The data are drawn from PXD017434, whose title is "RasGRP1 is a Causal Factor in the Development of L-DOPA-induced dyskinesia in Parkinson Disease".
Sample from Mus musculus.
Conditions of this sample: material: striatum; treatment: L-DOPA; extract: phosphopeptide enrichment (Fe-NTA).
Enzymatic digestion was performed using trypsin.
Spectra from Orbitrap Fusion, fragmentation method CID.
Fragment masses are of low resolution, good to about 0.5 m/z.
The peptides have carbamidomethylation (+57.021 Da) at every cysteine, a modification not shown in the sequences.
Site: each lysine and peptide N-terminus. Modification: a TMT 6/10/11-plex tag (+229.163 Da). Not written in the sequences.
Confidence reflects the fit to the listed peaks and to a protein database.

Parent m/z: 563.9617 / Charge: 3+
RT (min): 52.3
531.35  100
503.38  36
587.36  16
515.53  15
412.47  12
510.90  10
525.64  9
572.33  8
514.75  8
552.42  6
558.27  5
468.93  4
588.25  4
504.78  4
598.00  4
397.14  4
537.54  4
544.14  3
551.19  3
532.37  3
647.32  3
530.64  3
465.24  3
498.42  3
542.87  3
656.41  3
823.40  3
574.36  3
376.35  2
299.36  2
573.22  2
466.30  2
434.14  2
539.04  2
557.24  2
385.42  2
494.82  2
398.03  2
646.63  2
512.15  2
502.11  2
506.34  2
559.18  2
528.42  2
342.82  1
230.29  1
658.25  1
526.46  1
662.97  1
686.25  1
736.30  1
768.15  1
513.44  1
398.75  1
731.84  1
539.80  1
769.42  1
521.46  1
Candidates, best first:
#1 VQDNHLS(ph)PNK	very strong
Chemical formula: C64[13C]8H119N18[15N]2O24P
Calculated mass: 1688.8653 Da
Error: -1.2 ppm
Matched intensity: 50%
Backbone bonds with an ion: 5 of 9
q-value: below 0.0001
Species: Mus musculus
Assigned peaks: 376.35 y(1), 412.47 b(5)^2+, 468.93 b(6)^2+, 510.90 y(7)-H3PO4^2+, 531.35 precursor-H3PO4^3+, 572.33 b(3), 573.22 b(3) isotope, 587.36 y(3), 588.25 y(3) isotope, 656.41 y(4)-H3PO4, 823.40 b(5)